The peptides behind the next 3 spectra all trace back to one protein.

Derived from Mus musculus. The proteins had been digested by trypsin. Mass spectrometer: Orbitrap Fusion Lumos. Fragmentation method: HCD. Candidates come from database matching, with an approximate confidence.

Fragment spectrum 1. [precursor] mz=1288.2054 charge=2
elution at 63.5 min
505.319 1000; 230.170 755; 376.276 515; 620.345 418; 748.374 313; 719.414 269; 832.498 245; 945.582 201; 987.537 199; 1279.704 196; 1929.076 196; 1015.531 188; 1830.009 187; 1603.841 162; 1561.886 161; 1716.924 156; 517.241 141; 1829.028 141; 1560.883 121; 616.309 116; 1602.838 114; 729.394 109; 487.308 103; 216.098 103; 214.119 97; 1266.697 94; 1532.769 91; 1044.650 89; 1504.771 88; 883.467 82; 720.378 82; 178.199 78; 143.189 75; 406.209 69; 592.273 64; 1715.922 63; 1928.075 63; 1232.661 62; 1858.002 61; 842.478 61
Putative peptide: VNTNYRPGLPFSGQVLLVDEK[TMT6plex]
Conf.: 99%
Peaks accounted for: 214.119 -> b2 | 216.098 -> internal-NT | 230.170 -> whole tag | 376.276 -> y1 | 487.308 -> y2-H2O | 505.319 -> y2 | 517.241 -> internal-PFSGQ | 592.273 -> b5 | 616.309 -> internal-PFSGQV | 620.345 -> y3 | 719.414 -> y4 | 720.378 -> a6 | 748.374 -> b6 | 832.498 -> y5 | 945.582 -> y6 | 987.537 -> a9 | 1015.531 -> b9 | 1044.650 -> y7 | 1279.704 -> parent-NH3²⁺ | 1560.883 -> y12 | 1561.886 -> y12 iso1

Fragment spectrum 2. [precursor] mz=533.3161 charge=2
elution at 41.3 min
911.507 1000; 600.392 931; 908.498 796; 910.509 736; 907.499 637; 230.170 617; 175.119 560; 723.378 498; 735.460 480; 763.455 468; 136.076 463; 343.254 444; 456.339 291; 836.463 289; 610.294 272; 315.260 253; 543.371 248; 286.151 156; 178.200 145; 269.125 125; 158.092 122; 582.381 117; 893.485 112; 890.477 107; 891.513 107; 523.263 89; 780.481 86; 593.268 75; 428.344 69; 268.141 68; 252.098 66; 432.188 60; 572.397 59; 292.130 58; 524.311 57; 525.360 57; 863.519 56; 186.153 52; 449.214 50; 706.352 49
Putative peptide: [TMT6plex]-LISGYQR
Conf.: 99%
Peaks accounted for: 136.076 -> imm Y | 158.092 -> y1-NH3 | 175.119 -> y1 | 230.170 -> whole tag | 286.151 -> y2-NH3 | 292.130 -> internal-YQ | 315.260 -> a1 | 343.254 -> b1 | 428.344 -> a2 | 449.214 -> y3-NH3 | 456.339 -> b2 | 523.263 -> y4 | 524.311 -> parent-H2O²⁺ | 525.360 -> b3-H2O | 543.371 -> b3 | 572.397 -> a4 | 582.381 -> b4-H2O | 593.268 -> y5-NH3 | 600.392 -> b4 | 610.294 -> y5 | 706.352 -> y6-NH3 | 723.378 -> y6 | 735.460 -> a5 | 763.455 -> b5 | 863.519 -> a6 | 891.513 -> b6

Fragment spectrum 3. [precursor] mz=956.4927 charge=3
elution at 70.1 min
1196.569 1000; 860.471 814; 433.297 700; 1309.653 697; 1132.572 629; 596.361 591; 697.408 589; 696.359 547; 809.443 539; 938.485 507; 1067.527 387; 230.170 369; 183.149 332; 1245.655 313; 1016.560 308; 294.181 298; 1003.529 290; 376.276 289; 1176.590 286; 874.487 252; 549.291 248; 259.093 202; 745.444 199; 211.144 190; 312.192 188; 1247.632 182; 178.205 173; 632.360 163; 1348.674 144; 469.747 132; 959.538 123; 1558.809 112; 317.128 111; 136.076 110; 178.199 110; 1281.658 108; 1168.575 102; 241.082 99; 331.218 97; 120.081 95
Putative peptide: [TMT6plex]-TM[Oxidation]AFLEEELPITAC[Carbamidomethyl]GVYTYGK[TMT6plex]
Conf.: 99%
Peaks accounted for: 120.081 -> imm F | 136.076 -> imm Y | 183.149 -> internal-LP-CO | 211.144 -> internal-LP | 230.170 -> whole tag | 241.082 -> internal-EE-H2O | 259.093 -> internal-EE | 294.181 -> internal-PIT-H2O | 312.192 -> internal-PIT | 317.128 -> internal-C[Carbamidomethyl]GV | 331.218 -> b1 | 376.276 -> y1 | 433.297 -> y2 | 549.291 -> b3 | 596.361 -> y3 | 632.360 -> b4-CH4SO | 696.359 -> b4 | 697.408 -> y4 | 745.444 -> b5-CH4SO | 809.443 -> b5 | 860.471 -> y5 | 874.487 -> b6-CH4SO | 938.485 -> b6 | 959.538 -> y6 | 1003.529 -> b7-CH4SO | 1016.560 -> y7 | 1067.527 -> b7 | 1132.572 -> b8-CH4SO | 1168.575 -> a8 | 1176.590 -> y8 | 1196.569 -> b8 | 1245.655 -> b9-CH4SO | 1247.632 -> y9 | 1281.658 -> a9 | 1309.653 -> b9 | 1348.674 -> y10 | 1558.809 -> y12

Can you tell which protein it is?
Pregnancy zone protein (Pzp, Q61838).

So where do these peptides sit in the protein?
TMAFLEEELPITACGVYTYGK (236-256), VNTNYRPGLPFSGQVLLVDEK (354-374), LISGYQR (1020-1026).

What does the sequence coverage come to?
Out of 1495 residues, 49; that is 3%.